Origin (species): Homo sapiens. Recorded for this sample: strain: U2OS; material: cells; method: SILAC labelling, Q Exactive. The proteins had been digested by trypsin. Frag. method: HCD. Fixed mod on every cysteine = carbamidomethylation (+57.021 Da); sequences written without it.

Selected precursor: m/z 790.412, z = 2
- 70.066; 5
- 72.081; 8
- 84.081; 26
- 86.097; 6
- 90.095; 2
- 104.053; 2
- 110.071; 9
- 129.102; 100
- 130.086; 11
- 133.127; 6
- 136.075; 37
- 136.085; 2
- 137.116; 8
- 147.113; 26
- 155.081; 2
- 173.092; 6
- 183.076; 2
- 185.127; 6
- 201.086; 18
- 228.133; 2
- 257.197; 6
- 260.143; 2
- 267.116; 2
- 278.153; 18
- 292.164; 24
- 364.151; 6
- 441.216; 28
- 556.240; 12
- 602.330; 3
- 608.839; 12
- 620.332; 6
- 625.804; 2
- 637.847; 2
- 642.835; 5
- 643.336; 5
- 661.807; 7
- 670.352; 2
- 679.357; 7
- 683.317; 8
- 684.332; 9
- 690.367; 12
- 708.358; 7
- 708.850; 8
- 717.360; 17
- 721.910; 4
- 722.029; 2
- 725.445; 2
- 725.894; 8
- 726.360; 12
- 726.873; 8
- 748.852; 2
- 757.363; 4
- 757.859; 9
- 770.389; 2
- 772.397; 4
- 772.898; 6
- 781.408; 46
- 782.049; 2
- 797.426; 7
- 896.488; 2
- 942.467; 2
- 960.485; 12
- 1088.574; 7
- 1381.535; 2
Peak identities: {"y1": 147.113, "y2": 278.153, "y3": 441.216, "y4": 556.240, "y5": 684.332, "y6": 797.426, "y7": 960.485, "y8": 1088.574, "y9^2": 608.839, "y10^2": 690.367, "y11^2": 725.894, "b2": 201.086, "b3": 364.151, "b5": 620.332, "b7": 896.488, "b11^2": 717.360, "y1-18": 129.102, "y1-17": 130.086, "y2-18": 260.143, "y7-18": 942.467, "b2-18": 183.076, "b5-18": 602.330, "b10-18^2": 642.835, "b10-17^2": 643.336, "b11-18^2": 708.358, "b11-17^2": 708.850, "a2": 173.092, "parent-18^2": 781.408, "internal KK": 257.197, "internal YK": 292.164, "Imm-K-17": 84.081, "Imm-L/I": 86.097, "Imm-M": 104.053, "Imm-Y": 136.075}
Best candidate: EAYKKYIKDYMK
Certainty: 99%
Modifications: none; Molecular formula: C74H114N16O20S; Intensity explained: 78%; Neutral mass: 1578.809 Da